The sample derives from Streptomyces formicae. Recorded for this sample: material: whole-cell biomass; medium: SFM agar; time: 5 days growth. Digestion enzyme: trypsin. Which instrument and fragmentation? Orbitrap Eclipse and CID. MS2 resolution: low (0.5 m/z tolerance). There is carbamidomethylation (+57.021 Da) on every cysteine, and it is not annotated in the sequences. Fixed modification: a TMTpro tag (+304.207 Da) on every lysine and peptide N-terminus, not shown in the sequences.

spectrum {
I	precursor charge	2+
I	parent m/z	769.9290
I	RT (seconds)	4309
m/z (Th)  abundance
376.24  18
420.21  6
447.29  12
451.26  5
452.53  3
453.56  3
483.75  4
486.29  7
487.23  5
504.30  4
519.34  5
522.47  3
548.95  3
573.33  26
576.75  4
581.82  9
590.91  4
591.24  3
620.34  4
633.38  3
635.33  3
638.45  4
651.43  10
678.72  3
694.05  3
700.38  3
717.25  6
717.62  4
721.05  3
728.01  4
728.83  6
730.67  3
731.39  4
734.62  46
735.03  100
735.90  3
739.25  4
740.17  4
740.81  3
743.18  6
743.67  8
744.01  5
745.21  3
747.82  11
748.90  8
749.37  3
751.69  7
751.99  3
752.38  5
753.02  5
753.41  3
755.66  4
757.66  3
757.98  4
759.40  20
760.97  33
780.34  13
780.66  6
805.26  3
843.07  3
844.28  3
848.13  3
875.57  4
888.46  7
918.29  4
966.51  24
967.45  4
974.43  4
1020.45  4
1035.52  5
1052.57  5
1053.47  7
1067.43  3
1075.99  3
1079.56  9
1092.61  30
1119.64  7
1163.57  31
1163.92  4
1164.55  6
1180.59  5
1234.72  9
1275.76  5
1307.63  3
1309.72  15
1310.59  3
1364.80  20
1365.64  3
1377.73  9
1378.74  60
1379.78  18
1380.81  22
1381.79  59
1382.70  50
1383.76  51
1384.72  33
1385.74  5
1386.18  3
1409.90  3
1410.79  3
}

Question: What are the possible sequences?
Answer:
#1 AAGFEGELTIAR	0.99

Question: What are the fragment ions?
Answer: 760.97 [precursor-18^2], 1163.57 [y11], 1092.61 [y10], 573.33 [y5], 966.51 [b7], 759.40 [y7], 1364.80 [b11], 376.24 [b1], 780.34 [b5], 447.29 [b2], 651.43 [b4], 1079.56 [b8], 888.46 [y8], 486.29 [b3-18], 1035.52 [y9], 752.38 [a5], 1275.76 [b10-18], 1180.59 [b9], 504.30 [b3], 967.45 [b7 isotope], 1365.64 [b11 isotope], 633.38 [b4-18]